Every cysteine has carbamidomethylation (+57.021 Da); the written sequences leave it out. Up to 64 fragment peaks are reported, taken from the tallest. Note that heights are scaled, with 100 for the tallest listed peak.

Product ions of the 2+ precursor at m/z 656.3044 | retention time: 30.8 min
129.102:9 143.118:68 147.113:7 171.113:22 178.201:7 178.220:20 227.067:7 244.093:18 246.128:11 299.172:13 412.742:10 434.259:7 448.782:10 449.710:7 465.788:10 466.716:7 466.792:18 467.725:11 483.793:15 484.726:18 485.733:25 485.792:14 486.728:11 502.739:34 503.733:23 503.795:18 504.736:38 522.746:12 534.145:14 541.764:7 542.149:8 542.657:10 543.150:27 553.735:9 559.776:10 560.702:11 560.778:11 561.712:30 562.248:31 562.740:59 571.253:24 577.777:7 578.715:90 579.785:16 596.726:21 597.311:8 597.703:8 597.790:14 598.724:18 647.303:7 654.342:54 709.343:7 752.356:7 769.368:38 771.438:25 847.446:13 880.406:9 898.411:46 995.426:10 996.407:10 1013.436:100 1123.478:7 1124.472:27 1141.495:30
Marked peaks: 129.10 is y1-18 | 143.12 is a2 | 147.11 is y1 | 171.11 is b2 | 244.09 is int(QD) | 299.17 is b3 | 434.26 is y3 | 449.71 is y7^2 | 562.25 is y9-18^2 | 562.74 is y9-17^2 | 571.25 is y9^2 | 647.30 is prec-18^2 | 654.34 is y5 | 769.37 is y6 | 880.41 is y7-18 | 898.41 is y7 | 995.43 is y8-18 | 996.41 is y8-17 | 1013.44 is y8 | 1123.48 is y9-18 | 1124.47 is y9-17 | 1141.50 is y9
Proposed peptides:
1) GLQDEDGYRMK (prob. 99%)
PTMs: none; Monoisotopic mass: 1310.5925 Da; Error: +1.3 ppm; Intensity explained: 47%; Observed mass: 1310.594 Da; Residues whose order the peaks leave open: G1-L2, G7-Y8, R9-M10

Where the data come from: Biological source: Macaca mulatta. Experimental condition: material: depleted plasma; health: cortical injury of primary motor cortex; time: 14 days after injury (before second infusion). Digested with trypsin. For these measurements the instrument was Orbitrap Fusion Lumos and fragmentation was done by HCD.